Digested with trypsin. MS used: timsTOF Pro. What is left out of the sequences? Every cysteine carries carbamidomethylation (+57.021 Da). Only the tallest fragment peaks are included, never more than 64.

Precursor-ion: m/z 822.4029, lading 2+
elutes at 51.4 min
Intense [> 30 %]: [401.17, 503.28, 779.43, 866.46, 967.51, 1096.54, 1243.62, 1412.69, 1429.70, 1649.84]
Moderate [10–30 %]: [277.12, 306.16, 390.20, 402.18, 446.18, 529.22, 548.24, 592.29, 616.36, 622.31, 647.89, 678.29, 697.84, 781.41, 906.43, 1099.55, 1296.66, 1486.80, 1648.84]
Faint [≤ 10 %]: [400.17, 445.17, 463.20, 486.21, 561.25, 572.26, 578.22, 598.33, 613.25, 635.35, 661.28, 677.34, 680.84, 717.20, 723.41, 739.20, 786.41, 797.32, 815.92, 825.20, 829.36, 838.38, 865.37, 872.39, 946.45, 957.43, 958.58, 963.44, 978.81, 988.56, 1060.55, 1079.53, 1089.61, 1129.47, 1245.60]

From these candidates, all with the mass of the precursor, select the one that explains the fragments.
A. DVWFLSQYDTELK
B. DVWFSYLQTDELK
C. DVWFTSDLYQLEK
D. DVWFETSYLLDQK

D = DVWFETSYLLDQK. Matched ions (b and y): 5 for A, 5 for B, 5 for C and 12 for D.

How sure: secure, 99%
Fragment assignments: 277.12 [FE internal], 390.20 [y3], 401.17 [b3], 463.20 [WFE internal], 503.28 [y4], 616.36 [y5], 622.31 [y10++], 779.43 [y6], 865.37 [b7], 866.46 [y7], 967.51 [y8], 1079.53 [y9-NH3], 1096.54 [y9], 1243.62 [y10], 1412.69 [y11-NH3], 1429.70 [y11]